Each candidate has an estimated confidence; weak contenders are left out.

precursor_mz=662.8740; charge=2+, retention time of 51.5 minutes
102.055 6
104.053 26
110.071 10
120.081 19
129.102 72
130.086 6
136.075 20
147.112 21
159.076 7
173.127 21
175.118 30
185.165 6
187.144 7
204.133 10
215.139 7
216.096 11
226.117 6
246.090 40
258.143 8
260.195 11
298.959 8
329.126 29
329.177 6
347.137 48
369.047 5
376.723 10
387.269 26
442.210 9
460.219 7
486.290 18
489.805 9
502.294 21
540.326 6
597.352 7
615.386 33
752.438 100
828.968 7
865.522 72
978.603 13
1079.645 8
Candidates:
* MNTLLHLDVIR (prob. 0.99)
Modifications: none
Elemental formula: C58H101N17O16S
Theoretical neutral mass: 1323.7333 Da
Precursor error: +0.1 ppm
Backbone bonds with an ion: 9 of 10
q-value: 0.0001
Protein match: U3 small nucleolar RNA-associated protein 21 (UTP21, Q06078)
Position in protein: 731-741
Measured neutral mass: 1323.733 Da
Peaks accounted for:
- 104.05: immonium M
- 110.07: immonium H
- 175.12: y1
- 187.14: internal TL-CO
- 215.14: internal TL
- 216.10: internal NT
- 246.09: b2
- 329.13: b3-H2O
- 347.14: b3
- 376.72: y6++
- 387.27: y3
- 442.21: b4-H2O
- 460.22: b4
- 489.81: y8++
- 502.29: y4
- 540.33: y9++
- 597.35: y10++
- 615.39: y5
- 752.44: y6
- 865.52: y7
- 978.60: y8
- 1079.65: y9

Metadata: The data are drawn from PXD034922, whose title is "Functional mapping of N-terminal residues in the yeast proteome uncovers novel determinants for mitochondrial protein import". Sample: Saccharomyces cerevisiae. Conditions of this sample: strain: BY4741; material: cells; genotype: NAT3-protein A tagged; treatment: bait Nat3p (NatB); extract: IgG affinity purification of translating ribosomes (sel-TRAP). Proteolysis was carried out with trypsin. Instrument: Q Exactive, HCD.